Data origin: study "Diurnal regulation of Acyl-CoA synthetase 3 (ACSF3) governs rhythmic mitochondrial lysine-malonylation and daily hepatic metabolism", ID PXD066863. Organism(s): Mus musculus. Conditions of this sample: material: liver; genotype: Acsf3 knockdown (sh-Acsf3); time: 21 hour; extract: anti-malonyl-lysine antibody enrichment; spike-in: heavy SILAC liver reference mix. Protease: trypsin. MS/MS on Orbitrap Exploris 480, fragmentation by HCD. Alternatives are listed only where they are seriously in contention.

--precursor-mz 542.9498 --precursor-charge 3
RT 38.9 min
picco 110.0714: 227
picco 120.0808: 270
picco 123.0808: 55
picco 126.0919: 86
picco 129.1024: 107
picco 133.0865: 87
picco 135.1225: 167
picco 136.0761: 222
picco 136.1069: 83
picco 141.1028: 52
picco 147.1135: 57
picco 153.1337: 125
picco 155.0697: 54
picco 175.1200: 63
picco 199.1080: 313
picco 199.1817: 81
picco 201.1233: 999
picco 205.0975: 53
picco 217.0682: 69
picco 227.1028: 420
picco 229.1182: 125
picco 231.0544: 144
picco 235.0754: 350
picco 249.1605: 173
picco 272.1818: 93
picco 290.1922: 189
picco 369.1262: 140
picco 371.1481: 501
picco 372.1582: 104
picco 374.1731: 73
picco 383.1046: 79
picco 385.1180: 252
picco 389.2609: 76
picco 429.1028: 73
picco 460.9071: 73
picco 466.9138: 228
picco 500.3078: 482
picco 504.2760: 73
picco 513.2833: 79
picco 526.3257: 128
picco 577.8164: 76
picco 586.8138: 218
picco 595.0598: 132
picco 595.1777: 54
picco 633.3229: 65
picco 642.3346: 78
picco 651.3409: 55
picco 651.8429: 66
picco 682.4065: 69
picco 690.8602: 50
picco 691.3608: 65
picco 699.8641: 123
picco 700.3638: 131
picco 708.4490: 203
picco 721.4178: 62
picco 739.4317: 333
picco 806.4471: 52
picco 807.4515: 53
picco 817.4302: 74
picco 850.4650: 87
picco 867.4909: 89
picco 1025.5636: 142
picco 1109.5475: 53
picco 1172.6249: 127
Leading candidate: DLPEFGTQGGVHVHK(+6) 0.99
Molecular formula: C66[13C]6H109N21O22
Calculated mass: 1625.8257 Da
Precursor mass error: +1.1 ppm
Intensity explained: 57%
Backbone bonds with an ion: 11 of 14
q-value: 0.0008
Source protein: Xylulose kinase (Xylb, Q3TNA1)
Location: 57-71
Residues the ladder does not order: D1-L2, G6-T7, G10-V11
Annotated peaks: 201.1233 = a2; 227.1028 = PE internal; 739.4317 = y7; 199.1080 = PE-CO internal; 120.0808 = imm. F; 466.9138 = y13+++; 110.0714 = imm. H; 586.8138 = y11++; 290.1922 = y2; 135.1225 = y1-H2O; 1025.5636 = y10; 700.3638 = y13++ M+1; 526.3257 = y4; 1172.6249 = y11; 229.1182 = b2; 153.1337 = y1; 699.8641 = y13++; 272.1818 = y2-H2O; 867.4909 = y8; 850.4650 = y8-NH3; 136.1069 = y1-NH3; 513.2833 = y10++; 642.3346 = y12-H2O++; 389.2609 = y3; 577.8164 = y11-H2O++; 504.2760 = y10-H2O++; 374.1731 = PEF internal; 682.4065 = y6; 651.8429 = y12++ M+1; 691.3608 = y13-NH3++; 651.3409 = y12++; 205.0975 = FG internal; 690.8602 = y13-H2O++